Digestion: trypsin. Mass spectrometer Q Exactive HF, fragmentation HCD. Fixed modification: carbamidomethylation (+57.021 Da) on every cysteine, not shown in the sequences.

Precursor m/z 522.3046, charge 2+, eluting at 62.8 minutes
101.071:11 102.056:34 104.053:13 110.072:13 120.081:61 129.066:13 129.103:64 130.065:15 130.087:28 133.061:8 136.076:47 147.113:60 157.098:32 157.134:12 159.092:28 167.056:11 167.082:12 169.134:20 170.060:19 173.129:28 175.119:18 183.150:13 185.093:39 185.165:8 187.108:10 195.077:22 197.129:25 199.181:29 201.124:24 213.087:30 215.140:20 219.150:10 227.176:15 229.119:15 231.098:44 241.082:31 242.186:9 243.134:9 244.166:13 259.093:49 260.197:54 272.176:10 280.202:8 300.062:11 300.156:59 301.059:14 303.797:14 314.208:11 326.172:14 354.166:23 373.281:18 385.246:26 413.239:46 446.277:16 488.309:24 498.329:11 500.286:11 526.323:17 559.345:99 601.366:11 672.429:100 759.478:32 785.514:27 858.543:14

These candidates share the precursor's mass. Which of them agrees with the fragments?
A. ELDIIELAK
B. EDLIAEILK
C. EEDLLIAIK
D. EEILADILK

Option D. Tally of matched b and y ions: 2 for A, 3 for B, 4 for C and 8 for D.

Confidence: 99%
Fragment annotation: 672.429 = y6+; 559.345 = y5+; 129.103 = y1-H2O+; 147.113 = y1+; 300.156 = int LAD; 260.197 = y2+; 259.093 = b2+; 413.239 = int ILAD; 231.098 = a2+; 102.056 = a1+; 241.082 = b2-H2O+; 130.087 = y1-NH3+; 785.514 = y7+; 488.309 = y4+; 354.166 = b3-H2O+; 373.281 = y3+; 242.186 = y2-H2O+